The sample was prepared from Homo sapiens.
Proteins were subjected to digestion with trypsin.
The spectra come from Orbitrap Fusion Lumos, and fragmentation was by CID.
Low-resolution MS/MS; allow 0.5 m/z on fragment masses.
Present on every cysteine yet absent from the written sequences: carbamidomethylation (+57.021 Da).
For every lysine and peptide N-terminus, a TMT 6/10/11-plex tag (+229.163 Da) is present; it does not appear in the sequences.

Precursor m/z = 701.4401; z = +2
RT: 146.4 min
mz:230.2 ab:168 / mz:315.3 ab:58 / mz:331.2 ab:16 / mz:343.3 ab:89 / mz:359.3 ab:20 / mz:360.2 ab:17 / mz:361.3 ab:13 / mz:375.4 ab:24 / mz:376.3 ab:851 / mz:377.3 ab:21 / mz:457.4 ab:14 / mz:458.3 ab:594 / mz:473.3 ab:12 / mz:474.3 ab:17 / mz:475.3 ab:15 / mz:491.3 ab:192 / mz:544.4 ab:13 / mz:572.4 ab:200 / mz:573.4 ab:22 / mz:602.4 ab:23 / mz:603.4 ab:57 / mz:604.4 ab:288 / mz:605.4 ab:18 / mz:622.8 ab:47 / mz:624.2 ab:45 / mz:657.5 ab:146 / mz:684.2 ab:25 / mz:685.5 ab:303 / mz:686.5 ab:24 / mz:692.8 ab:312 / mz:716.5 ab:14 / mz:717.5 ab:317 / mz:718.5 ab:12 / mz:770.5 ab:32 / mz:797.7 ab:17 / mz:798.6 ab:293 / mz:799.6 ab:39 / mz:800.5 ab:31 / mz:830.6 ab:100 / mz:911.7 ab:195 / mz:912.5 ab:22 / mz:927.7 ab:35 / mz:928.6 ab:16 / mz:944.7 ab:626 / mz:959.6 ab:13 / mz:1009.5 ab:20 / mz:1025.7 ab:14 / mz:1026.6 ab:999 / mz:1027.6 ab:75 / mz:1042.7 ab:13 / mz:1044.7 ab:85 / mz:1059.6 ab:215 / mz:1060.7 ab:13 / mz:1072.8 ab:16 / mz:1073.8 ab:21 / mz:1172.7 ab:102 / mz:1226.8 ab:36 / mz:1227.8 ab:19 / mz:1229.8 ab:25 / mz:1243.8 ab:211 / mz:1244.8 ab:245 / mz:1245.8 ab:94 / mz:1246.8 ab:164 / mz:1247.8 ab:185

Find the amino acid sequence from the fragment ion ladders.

Since the precursor at m/z 701.4401 has charge 2+, its neutral mass is 1400.866 Da.

Starting from water plus a proton (19.018), the y series reads from the C-terminus:
y1 376.3: +357.3 = K(+229.16)
y2 491.3: +115.0 = D
y3 604.4: +113.1 = L/I
y4 717.5: +113.1 = L/I
y5 830.6: +113.1 = L/I
y6 944.7: +114.1 = N
y7 1059.6: +114.9 = D
Step from the final y ion to the whole peptide (MH+): 342.3 = L/I with the terminal +229.16

The b-ion series, read from the N-terminus, with a start of 1.007 (one proton):
b1 343.3: +342.3 = L/I with the terminal +229.16
b2 458.3: +115.0 = D
b3 572.4: +114.1 = N
b4 685.5: +113.1 = L/I
b5 798.6: +113.1 = L/I
b6 911.7: +113.1 = L/I
b7 1026.6: +114.9 = D
Gap between the last b ion and the whole peptide (MH+, less water): 357.3 = K(+229.16)

For the matched peptide, LDNILLDK, the calculated mass is 1400.864 Da. The ladders do not distinguish L from I.

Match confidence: 0.99
Assigned peaks: 376.3 (y1); 491.3 (y2); 604.4 (y3); 717.5 (y4); 830.6 (y5); 944.7 (y6); 1059.6 (y7); 343.3 (b1); 458.3 (b2); 572.4 (b3); 685.5 (b4); 798.6 (b5); 911.7 (b6); 1026.6 (b7); 927.7 (y6-NH3); 1009.5 (b7-NH3); 315.3 (a1); 544.4 (a3); 657.5 (a4); 770.5 (a5); 692.8 (parent-H2O^2); 377.3 (y1 M+1); 573.4 (b3 M+1); 605.4 (y3 M+1); 686.5 (b4 M+1); 718.5 (y4 M+1); 799.6 (b5 M+1); 912.5 (b6 M+1); 928.6 (y6-NH3 M+1); 1027.6 (b7 M+1); 1060.7 (y7 M+1)